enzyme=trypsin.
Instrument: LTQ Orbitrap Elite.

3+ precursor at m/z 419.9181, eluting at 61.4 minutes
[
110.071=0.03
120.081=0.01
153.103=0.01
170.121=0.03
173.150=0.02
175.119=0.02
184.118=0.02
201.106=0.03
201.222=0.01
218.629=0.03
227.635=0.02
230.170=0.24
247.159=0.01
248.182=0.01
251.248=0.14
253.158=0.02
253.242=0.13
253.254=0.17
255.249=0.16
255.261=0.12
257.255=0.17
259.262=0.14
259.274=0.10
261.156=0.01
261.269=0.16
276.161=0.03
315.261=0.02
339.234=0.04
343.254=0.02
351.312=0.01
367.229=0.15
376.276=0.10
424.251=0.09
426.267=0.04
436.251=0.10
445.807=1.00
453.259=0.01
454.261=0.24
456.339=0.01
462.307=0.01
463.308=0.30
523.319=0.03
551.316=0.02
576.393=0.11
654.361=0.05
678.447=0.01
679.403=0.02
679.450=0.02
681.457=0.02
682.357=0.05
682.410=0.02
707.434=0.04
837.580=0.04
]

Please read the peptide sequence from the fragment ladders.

Precursor: m/z 419.9181; charge: 3+; neutral mass: 1256.732 Da.

We read the y series from the C-terminus, starting from water plus a proton (19.018):
y1 376.276: +357.258 = K(+229.16)
y2 463.308: +87.032 = S
y3 576.393: +113.085 = L/I
y4 707.434: +131.041 = M
Delta (MH+ - last y): 550.31 = a gap, left open

Reading from the N-terminal end, the b series starts at a proton (1.007):
b1 367.229: +366.222 = H with the terminal +229.16
b2 454.261: +87.032 = S
b3 551.316: +97.055 = P
b4 682.357: +131.041 = M
Last b -> MH+ - H2O (whole peptide): 557.37 = a gap, left open

The spectrum matches [TMT6plex]-HSPMISK[TMT6plex], whose calculated mass is 1256.732 Da. The mass differences alone cannot distinguish L from I.

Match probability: 99%
What each peak is:
- imm. H, 110.071
- b1++, 184.118
- b2-H2O++, 218.629
- b2++, 227.635
- whole tag, 230.170
- b3++, 276.161
- a1+, 339.234
- b1+, 367.229
- y1+, 376.276
- a2+, 426.267
- b2-H2O+, 436.251
- b2+, 454.261
- y2+, 463.308
- a3+, 523.319
- b3+, 551.316
- y3+, 576.393
- a4+, 654.361
- b4+, 682.357
- y4+, 707.434